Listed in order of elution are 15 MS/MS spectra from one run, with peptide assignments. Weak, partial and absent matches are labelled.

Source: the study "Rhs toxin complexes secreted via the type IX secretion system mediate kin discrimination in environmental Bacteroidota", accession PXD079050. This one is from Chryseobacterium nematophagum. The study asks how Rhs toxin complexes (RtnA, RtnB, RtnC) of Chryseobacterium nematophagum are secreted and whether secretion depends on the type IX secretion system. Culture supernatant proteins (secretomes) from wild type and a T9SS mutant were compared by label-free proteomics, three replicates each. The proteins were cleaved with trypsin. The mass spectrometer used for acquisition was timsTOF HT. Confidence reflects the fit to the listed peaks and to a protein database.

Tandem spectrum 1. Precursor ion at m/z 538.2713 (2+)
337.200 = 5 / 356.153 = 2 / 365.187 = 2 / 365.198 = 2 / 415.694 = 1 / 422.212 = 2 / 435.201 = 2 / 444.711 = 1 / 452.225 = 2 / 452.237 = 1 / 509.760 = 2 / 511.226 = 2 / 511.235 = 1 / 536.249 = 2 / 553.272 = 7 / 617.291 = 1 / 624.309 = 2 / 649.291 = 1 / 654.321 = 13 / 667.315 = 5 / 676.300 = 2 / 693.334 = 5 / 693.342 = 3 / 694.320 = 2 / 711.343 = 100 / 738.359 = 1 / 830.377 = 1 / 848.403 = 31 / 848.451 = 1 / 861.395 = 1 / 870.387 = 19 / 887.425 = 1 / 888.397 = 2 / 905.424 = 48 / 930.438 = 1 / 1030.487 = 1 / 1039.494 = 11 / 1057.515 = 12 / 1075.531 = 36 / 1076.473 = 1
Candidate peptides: {"GIGHGTTNYR": "99%"}
Observed mass: 1074.528 Da
Matched peaks:
337.200 → a4
365.198 → b4
415.694 → y7-H2O^2
422.212 → b5
435.201 → y3-NH3
452.225 → y3
509.760 → y9^2
536.249 → y4-NH3
553.272 → y4
624.309 → b7
654.321 → y5
693.334 → y6-H2O
694.320 → y6-NH3
711.343 → y6
738.359 → b8
848.403 → y7
887.425 → y8-H2O
888.397 → y8-NH3
905.424 → y8
1075.531 → prec

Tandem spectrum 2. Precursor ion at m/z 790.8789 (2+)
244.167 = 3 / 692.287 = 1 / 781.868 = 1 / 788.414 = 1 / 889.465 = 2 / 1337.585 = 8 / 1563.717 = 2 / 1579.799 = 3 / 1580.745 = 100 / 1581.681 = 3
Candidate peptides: {"KDGDEFTGGTITDPK": "60%", "other": "40%"}
Observed mass: 1579.743 Da
Matched peaks:
244.167 → y2
692.287 → b6
781.868 → prec-H2O^2
788.414 → y8
889.465 → y9
1337.585 → b13
1580.745 → prec

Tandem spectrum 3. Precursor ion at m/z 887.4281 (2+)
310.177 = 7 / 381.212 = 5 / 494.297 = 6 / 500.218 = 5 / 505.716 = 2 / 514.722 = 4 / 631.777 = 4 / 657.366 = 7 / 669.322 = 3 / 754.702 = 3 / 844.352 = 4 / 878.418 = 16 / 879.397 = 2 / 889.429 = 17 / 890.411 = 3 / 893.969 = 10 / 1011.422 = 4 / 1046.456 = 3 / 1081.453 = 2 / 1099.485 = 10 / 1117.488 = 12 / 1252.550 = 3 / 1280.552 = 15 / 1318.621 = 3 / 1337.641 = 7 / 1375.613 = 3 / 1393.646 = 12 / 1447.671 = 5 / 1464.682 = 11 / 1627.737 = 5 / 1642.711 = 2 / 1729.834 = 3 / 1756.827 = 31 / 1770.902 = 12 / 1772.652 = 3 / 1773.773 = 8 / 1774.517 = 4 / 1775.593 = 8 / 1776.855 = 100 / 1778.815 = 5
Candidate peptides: {"NRNDSQETTAYLAYK": "99%"}
Observed mass: 1772.842 Da
Matched peaks:
310.177 → y2
381.212 → y3
494.297 → y4
500.218 → b4
514.722 → b9-H2O^2
631.777 → b11-H2O^2
657.366 → y5
844.352 → b7
878.418 → prec-H2O^2
1046.456 → b9
1099.485 → b10-H2O
1117.488 → b10
1252.550 → a11
1280.552 → b11
1375.613 → b12-H2O
1393.646 → b12
1447.671 → b13-NH3
1464.682 → b13
1627.737 → b14

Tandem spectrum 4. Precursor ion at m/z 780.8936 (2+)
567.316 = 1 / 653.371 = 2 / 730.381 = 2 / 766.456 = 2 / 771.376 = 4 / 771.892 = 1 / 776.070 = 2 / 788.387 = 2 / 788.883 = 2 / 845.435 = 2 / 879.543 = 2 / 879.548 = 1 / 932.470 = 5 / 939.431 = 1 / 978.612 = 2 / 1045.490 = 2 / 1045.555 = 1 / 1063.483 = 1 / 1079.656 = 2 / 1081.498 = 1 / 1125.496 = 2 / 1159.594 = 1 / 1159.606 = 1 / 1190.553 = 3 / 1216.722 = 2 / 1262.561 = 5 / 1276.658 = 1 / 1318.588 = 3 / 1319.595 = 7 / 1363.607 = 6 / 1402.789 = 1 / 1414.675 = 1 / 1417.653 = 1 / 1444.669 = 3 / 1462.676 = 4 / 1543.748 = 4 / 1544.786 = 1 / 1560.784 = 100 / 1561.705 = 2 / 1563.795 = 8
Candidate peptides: {"KIEGSANMYSFSVK": "90%"}
Observed mass: 1559.773 Da
Matched peaks:
567.316 → y5
730.381 → y6
771.892 → prec-H2O^2
1063.483 → b10-H2O
1081.498 → b10
1190.553 → y11
1319.595 → y12
1414.675 → b13
1560.784 → prec

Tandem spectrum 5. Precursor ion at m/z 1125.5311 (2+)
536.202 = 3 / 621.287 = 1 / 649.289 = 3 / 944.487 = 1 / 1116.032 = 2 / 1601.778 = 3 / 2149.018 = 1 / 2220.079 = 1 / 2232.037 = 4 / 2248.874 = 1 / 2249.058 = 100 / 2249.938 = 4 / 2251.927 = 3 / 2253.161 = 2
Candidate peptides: {"YEDQIPANPSISYTLHNC(cam)K": "60%", "other": "40%"}
Observed mass: 2249.048 Da
Matched peaks:
536.202 → b4
621.287 → a5
649.289 → b5
1601.778 → y14

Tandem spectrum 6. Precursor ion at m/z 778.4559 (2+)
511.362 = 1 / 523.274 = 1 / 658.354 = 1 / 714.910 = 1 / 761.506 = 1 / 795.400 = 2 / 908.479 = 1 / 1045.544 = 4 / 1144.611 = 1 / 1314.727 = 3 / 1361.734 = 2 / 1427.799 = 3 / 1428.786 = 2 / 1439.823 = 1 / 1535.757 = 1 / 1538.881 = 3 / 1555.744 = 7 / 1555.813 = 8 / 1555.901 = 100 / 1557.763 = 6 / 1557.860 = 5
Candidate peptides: {"KLGLVHLDTGALYR": "90%"}
Observed mass: 1554.897 Da
Matched peaks:
511.362 → b5
523.274 → y9^2
761.506 → b7
795.400 → y7
908.479 → y8
1045.544 → y9
1144.611 → y10
1314.727 → y12
1427.799 → y13
1555.901 → prec

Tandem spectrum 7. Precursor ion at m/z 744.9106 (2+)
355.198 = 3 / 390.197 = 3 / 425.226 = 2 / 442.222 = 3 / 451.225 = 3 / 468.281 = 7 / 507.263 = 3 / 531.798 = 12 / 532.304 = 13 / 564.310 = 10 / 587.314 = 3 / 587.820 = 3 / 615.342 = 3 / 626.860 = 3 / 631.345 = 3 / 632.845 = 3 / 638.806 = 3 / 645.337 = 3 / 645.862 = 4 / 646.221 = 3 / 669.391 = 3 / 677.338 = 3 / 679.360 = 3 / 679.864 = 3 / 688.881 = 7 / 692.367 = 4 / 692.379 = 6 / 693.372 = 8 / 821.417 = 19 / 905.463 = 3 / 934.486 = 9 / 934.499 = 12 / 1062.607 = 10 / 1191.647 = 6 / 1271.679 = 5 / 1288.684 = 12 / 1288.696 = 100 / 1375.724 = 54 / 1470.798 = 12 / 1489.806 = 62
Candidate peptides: {"ISPEKLEQLFER": "99%"}
Observed mass: 1487.807 Da
Matched peaks:
355.198 → internal PEK
451.225 → y3
468.281 → internal PEKL
531.798 → y8^2
532.304 → y8^2+i
564.310 → y4
587.314 → y9-H2O^2
587.820 → y9-NH3^2
679.360 → y11-H2O^2
679.864 → y11-NH3^2
692.367 → y5
821.417 → y6
934.499 → y7
1062.607 → y8
1191.647 → y9
1271.679 → y10-NH3
1288.684 → y10
1375.724 → y11

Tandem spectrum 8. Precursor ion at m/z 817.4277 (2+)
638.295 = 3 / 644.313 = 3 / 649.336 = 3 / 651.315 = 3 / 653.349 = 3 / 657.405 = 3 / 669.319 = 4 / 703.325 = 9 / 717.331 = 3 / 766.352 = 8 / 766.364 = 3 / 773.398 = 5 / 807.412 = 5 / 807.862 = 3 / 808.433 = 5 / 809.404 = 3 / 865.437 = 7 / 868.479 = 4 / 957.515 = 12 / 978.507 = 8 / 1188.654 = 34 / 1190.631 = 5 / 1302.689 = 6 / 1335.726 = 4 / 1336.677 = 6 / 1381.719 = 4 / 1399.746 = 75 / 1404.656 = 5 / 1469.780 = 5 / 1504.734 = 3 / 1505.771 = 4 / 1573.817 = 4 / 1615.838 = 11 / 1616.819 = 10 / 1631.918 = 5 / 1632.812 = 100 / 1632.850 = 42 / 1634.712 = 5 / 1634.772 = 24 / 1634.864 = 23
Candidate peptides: {"YAPNPLLVNM(ox)VMAGK": "55%", "YAPNPLLVNMVM(ox)AGK": "30%"}
Observed mass: 1632.841 Da
Matched peaks, taking the likeliest candidate:
766.364 → y7
808.433 → prec-H2O^2
865.437 → y8
868.479 → b8
978.507 → y9
1188.654 → y11
1302.689 → y12
1399.746 → y13

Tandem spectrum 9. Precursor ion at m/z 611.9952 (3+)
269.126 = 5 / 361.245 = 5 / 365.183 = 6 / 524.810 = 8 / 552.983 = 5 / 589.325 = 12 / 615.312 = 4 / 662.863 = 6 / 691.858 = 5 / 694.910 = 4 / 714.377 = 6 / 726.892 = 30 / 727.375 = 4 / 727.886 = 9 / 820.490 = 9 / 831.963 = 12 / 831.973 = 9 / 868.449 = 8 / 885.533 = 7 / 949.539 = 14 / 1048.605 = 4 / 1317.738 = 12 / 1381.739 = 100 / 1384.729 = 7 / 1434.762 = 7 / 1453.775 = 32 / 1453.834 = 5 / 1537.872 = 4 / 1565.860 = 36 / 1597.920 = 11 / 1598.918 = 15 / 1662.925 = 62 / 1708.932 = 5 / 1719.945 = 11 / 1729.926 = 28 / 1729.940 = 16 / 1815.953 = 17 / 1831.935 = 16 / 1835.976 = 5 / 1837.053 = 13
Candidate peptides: {"NGPLAGFEVEAM(ox)KITLK": "99%"}
Observed mass: 1832.964 Da
Matched peaks:
269.126 → b3
361.245 → y3
365.183 → b4-NH3
524.810 → y9^2
589.325 → y10^2
615.312 → internal PLAGFE
662.863 → y11^2
726.892 → y13^2
820.490 → y7
831.963 → y15^2
949.539 → y8
1048.605 → y9
1317.738 → y12-CH4SO
1381.739 → y12
1434.762 → y13-H2O
1565.860 → y14
1598.918 → y15-CH4SO
1662.925 → y15
1719.945 → y16

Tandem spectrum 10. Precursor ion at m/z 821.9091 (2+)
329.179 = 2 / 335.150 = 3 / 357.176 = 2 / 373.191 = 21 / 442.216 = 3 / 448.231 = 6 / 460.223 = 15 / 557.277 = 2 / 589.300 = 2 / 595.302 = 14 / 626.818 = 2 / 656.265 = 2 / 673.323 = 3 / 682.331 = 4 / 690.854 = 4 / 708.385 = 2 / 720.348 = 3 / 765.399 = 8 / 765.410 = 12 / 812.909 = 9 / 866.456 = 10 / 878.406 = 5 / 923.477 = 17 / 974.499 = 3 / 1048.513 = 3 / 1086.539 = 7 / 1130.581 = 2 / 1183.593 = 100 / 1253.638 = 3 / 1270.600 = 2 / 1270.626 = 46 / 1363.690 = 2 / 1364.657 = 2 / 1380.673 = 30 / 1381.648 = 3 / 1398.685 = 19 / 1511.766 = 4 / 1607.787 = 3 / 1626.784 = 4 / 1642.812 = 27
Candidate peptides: {"MLQSPYGTGIFLC(cam)R": "99%"}
Observed mass: 1641.804 Da
Matched peaks:
335.150 → y2
373.191 → b3
442.216 → b4-H2O
448.231 → y3
460.223 → b4
557.277 → b5
589.300 → internal PYGTGI
595.302 → y4
708.385 → y5
765.410 → y6
812.909 → prec-H2O^2
866.456 → y7
878.406 → b8
923.477 → y8
1048.513 → b10
1086.539 → y9
1183.593 → y10
1270.626 → y11
1380.673 → y12-H2O
1381.648 → y12-NH3
1398.685 → y12
1511.766 → y13
1642.812 → prec

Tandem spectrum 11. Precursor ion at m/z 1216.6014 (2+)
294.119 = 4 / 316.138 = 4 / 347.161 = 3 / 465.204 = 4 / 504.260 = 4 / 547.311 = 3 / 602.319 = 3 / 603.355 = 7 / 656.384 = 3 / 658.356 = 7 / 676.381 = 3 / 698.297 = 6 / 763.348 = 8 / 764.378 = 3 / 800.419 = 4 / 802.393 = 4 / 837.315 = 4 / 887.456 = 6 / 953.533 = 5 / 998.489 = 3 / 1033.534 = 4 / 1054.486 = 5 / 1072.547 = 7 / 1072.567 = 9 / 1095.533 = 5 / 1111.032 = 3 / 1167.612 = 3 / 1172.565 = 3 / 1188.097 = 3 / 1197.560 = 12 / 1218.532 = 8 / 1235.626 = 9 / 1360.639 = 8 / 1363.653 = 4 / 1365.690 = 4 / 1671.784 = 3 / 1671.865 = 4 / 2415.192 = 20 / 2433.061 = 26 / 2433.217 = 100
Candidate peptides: {"VILNYAGSSYEYPIVDSTIGDR": "90%"}
Observed mass: 2431.188 Da
Matched peaks:
347.161 → y3
603.355 → b5
656.384 → b6-H2O
763.348 → y7
764.378 → y13^2
800.419 → b8-H2O
887.456 → b9-H2O
1072.567 → y10
1197.560 → b11
1235.626 → y11
1360.639 → b12

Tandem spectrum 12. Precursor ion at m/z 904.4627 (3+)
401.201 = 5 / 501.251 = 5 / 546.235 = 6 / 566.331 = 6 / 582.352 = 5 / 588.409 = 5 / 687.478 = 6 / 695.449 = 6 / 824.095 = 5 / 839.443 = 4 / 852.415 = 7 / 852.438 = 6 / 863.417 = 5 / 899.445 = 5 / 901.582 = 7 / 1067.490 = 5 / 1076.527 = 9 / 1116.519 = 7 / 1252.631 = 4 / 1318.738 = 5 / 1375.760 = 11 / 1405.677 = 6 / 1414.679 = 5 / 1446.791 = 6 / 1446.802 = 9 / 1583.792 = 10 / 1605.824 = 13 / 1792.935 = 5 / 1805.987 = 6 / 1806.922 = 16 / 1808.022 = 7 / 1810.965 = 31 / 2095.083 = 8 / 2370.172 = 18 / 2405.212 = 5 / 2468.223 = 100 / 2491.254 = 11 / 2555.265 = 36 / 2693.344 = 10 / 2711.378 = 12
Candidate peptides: {"GVSPM(ox)ESMLM(ox)AVAGC(cam)SGIDVVSILKK": "35%", "GVSPMESM(ox)LM(ox)AVAGC(cam)SGIDVVSILKK": "30%", "GVSPM(ox)ESM(ox)LMAVAGC(cam)SGIDVVSILKK": "25%"}
Observed mass: 2710.366 Da
Matched peaks, taking the likeliest candidate:
401.201 → internal DVVS
588.409 → y5
687.478 → y6
901.582 → y8
1318.738 → y12
1375.760 → y13
1446.802 → y14
2095.083 → y20
2468.223 → y23
2491.254 → y24-CH4SO
2555.265 → y24

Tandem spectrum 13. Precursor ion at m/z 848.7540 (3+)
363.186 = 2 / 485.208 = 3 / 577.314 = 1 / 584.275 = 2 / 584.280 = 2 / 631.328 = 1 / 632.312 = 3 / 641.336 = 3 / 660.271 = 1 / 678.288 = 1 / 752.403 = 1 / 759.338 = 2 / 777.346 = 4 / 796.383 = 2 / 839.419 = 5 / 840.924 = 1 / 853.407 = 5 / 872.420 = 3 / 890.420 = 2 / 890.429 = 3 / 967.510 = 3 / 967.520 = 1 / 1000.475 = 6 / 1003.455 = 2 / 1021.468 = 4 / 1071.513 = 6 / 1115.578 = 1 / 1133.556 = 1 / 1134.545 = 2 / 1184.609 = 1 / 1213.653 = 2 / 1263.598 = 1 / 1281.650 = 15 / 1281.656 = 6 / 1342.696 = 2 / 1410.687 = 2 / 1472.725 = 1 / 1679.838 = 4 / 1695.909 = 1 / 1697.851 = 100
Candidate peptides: {"MQTTDTVLMIEPIAFGYNAETAK": "99%"}
Observed mass: 2543.240 Da
Matched peaks:
584.280 → y11-NH3^2
641.336 → y12^2
660.271 → b6-H2O
678.288 → b6
759.338 → b7-H2O
777.346 → b7
796.383 → y7
853.407 → y8
872.420 → b8-H2O
890.429 → b8
1000.475 → y9
1003.455 → b9-H2O
1021.468 → b9
1071.513 → y10
1134.545 → b10
1184.609 → y11
1263.598 → b11
1281.650 → y12
1410.687 → y13

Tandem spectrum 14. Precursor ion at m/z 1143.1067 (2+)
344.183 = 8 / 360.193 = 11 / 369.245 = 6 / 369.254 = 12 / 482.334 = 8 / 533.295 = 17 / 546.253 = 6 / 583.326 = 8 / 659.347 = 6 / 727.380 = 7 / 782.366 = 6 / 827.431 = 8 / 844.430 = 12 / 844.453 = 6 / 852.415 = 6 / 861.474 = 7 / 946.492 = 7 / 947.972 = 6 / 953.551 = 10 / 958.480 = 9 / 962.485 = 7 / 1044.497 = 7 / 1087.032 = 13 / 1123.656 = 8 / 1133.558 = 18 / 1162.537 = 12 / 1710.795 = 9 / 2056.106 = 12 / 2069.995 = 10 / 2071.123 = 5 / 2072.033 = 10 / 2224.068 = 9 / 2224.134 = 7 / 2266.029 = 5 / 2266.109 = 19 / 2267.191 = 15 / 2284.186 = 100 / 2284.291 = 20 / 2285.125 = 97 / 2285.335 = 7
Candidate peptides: {"AILAILDGWGLGM(ox)NPDVSAIDK": "90%"}
Observed mass: 2284.199 Da
Matched peaks:
369.245 → b4
482.334 → b5
533.295 → y5
844.430 → y8
953.551 → b9
958.480 → y9
1123.656 → b11
1162.537 → y11

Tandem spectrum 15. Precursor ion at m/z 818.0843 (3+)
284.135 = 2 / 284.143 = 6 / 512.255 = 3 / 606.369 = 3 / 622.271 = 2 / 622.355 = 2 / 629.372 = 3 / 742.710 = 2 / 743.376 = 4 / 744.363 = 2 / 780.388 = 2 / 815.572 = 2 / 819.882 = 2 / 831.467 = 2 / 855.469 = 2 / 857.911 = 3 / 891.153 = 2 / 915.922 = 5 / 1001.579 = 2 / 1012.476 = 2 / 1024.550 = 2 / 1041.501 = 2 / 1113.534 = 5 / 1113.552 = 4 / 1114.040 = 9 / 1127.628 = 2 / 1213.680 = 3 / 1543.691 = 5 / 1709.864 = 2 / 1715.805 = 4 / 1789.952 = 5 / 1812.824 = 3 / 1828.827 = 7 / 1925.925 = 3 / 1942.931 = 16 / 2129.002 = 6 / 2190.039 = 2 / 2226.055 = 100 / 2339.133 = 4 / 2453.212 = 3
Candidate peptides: {"LLPWIDGLMDANEEFFKQTGK": "90%"}
Observed mass: 2451.231 Da
Matched peaks:
780.388 → y20^3
855.469 → y7
857.911 → y15^2
1113.534 → y19^2
1113.552 → y9
1114.040 → y19^2+i
1812.824 → y16-NH3
1925.925 → y17-NH3
1942.931 → y17
2129.002 → y18
2226.055 → y19
2339.133 → y20